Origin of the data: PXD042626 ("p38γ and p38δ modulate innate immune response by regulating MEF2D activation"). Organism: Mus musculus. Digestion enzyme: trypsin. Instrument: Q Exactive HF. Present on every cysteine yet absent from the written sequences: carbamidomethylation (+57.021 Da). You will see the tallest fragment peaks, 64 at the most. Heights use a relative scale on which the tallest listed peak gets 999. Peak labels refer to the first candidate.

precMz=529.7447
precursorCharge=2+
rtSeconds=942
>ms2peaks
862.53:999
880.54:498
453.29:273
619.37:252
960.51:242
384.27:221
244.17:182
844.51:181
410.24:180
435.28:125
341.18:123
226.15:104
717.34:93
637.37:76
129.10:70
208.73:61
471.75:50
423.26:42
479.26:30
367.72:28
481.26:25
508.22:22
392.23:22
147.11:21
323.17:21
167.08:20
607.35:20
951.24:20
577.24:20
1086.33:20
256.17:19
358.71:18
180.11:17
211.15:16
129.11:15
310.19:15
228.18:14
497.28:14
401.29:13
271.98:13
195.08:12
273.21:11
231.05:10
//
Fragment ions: y1 (147.11) | y2 (244.17) | y4 (508.22) | b2 (256.17) | b3 (384.27) | y1-18 (129.10) | y2-18 (226.15) | y4-98 (410.24) | y5-98 (577.24) | b4-98 (453.29) | b6-98 (717.34) | a1 (129.11) | a2 (228.18)
Suggested sequence: RVKS[+79.9663]PS[+79.9663]PK (99%)
Modifications: phosphorylation on S4 and phosphorylation on S6
Elemental formula: C39H73N13O17P2
Error: +2.4 ppm
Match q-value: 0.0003
Source protein: U2 snRNP-associated SURP motif-containing protein (U2surp, Q6NV83)
Protein positions: 943-950
Organism: Mus musculus
Residues the ladder does not order: R1-V2, P5-S6